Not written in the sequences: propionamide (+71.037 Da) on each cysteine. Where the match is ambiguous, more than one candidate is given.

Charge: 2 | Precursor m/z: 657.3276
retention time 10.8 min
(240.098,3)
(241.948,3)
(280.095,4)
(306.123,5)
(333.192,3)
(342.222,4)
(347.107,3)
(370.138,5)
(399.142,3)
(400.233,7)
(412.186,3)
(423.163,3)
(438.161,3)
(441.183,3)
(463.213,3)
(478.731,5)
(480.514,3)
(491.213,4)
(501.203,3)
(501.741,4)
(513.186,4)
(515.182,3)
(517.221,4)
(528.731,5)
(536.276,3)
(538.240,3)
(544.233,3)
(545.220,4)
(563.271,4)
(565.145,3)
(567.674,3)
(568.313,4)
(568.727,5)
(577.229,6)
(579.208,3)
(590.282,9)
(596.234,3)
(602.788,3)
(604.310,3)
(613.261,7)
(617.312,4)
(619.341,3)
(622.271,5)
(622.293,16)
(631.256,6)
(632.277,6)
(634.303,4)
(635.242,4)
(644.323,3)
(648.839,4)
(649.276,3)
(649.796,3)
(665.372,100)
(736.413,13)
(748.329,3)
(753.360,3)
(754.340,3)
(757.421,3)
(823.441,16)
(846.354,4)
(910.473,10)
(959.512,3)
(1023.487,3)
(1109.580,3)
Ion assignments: y5 at 649.276, y6 +V at 748.329, b5 at 665.372, b5++ at 333.192, b6 +A at 736.413, b7 +C at 910.473, y5-H2O at 631.256
Leading candidate: RFYVVACDNR
Confidence: leaning, 80%
Other candidates: something else (doubtful, 20%)
Neutral mass: 1312.641 Da

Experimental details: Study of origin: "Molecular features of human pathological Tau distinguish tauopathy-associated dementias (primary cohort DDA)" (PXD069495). Sample: Homo sapiens. Sample details: material: cerebral cortex; clinical group: Alzheimer disease; extract: sarkosyl-insoluble fraction. The digesting enzyme was trypsin. Tandem mass spectra were obtained on timsTOF Pro.